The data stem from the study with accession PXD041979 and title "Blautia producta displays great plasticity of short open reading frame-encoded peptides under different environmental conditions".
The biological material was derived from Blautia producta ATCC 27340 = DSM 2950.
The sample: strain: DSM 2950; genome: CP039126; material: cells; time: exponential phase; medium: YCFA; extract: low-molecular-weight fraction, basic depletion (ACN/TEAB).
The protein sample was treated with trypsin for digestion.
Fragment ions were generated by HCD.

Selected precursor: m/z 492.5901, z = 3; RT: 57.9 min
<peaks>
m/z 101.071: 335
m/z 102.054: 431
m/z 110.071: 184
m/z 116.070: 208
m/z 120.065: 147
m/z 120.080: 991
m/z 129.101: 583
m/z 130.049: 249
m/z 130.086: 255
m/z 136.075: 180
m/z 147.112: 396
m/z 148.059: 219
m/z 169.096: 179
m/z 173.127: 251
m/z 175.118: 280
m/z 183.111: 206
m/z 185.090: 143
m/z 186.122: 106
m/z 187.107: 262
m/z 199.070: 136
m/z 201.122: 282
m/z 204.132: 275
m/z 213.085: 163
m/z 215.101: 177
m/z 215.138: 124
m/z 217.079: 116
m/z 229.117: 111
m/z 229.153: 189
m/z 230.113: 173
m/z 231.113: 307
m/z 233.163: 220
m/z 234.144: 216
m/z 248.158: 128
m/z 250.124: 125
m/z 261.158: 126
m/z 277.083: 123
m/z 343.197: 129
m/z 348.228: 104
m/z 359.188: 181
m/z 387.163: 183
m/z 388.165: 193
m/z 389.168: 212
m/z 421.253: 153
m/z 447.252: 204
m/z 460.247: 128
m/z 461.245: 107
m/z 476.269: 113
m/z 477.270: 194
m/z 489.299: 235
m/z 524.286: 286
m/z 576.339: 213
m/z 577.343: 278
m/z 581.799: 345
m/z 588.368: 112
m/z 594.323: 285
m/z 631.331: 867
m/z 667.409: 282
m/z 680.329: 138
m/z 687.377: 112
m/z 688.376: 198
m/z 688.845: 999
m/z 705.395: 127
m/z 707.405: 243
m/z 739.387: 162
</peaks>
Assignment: VDVDRENGGIVFR [near certain]
Molecular formula: C63H102N20O21; Error: -3.0 ppm; Explained intensity: 32%; Backbone bonds with an ion: 6 of 12; Protein: Ribosomal processing cysteine protease Prp (GXM18_02665, A0ABX6J336); Species: Blautia producta
Fragment matches: 102.054 -> E immonium | 120.080 -> F immonium | 175.118 -> y1 | 187.107 -> a2 | 215.101 -> b2 | 421.253 -> y3 | 524.286 -> y9^2+ | 581.799 -> y10^2+ | 631.331 -> y11^2+ | 680.329 -> y12-17^2+ | 688.845 -> y12^2+